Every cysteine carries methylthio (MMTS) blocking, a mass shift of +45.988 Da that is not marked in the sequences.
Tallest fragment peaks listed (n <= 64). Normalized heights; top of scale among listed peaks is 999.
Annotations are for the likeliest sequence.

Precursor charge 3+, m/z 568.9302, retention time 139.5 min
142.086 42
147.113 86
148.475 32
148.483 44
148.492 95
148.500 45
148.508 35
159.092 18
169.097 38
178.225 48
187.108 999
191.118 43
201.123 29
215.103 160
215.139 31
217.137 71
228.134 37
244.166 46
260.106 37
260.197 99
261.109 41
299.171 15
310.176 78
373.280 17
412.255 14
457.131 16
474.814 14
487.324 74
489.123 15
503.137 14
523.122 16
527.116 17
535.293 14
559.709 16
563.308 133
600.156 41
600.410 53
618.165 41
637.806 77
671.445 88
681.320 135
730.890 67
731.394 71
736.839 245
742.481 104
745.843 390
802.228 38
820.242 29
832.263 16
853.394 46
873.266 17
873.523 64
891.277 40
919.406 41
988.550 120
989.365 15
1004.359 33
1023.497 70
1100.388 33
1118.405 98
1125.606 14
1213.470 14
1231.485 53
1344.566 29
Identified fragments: 147.113 = y(1) +K | 260.197 = y(2) +L | 373.280 = y(3) +I | 487.324 = y(4) +N | 244.166 = y(4)++ | 600.410 = y(5) +L | 671.445 = y(6) +A | 742.481 = y(7) +A | 873.523 = y(8) +M | 988.550 = y(9) +D | 1125.606 = y(10) +H | 563.308 = y(10)++ | 637.806 = y(11)++ +C | 681.320 = y(12)++ +S | 745.843 = y(13)++ +E | 215.103 = b(2) +DV | 832.263 = b(7) | 736.839 = y(13)-H2O++ | 187.108 = a(2) | 228.134 = LN internal | 299.171 = ALN internal | 412.255 = ALNI internal | 489.123 = SCHD internal | 503.137 = ESCH internal
Top candidate: DVESCHDMAALNILK
Certainty: 99%
Modifications: only the fixed ones; Theoretical neutral mass: 1703.7681 Da; Organism: Mus musculus; Residues the ladder does not order: D1-V2

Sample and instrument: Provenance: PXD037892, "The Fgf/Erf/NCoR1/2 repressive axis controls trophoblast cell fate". Derived from Mus musculus. Recorded for this sample: strain: TSGFP trophoblast stem cell line; material: trophoblast stem cells; genotype: Tbl1x-3xFlag overexpression; treatment: PD0325901; dose: 3 µM; extract: anti-FLAG co-immunoprecipitation of nuclear extract, on-bead digest; method: Orbitrap Fusion Lumos. The protein sample was treated with trypsin for digestion. The technique used to fragment the peptides was HCD.